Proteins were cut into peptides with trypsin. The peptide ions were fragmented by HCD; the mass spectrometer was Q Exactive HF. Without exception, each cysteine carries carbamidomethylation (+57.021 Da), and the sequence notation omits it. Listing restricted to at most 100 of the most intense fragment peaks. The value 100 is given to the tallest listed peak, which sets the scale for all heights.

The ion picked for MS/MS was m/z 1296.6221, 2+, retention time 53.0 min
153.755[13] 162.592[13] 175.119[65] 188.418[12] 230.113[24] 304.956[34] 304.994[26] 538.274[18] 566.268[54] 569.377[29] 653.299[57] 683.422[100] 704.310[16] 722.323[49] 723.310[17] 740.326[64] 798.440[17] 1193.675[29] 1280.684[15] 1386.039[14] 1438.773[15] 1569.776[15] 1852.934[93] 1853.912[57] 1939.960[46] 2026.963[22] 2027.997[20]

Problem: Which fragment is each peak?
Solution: 175.119 = y1, 569.377 = y5, 683.422 = y6, 798.440 = y7, 1193.675 = y11, 1280.684 = y12, 1438.773 = y14, 1569.776 = y15, 1852.934 = y18, 1939.960 = y19, 2026.963 = y20, 230.113 = b2, 566.268 = b5, 653.299 = b6, 740.326 = b7, 722.323 = b7-H2O, 723.310 = b7-NH3, 538.274 = a5

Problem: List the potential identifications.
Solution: TQAQHSSPGEMASSPQGLDNPALLR
Estimated confidence: high, 99%

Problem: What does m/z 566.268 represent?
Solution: At m/z 566.268 the ion is b5, which denotes the first 5 residues (TQAQH), charge 1+.

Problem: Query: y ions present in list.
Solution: y1, y5, y6, y7, y11, y12, y14, y15, y18, y19 and y20.

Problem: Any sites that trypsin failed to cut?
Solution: No, none.

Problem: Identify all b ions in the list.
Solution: b2, b5, b6 and b7.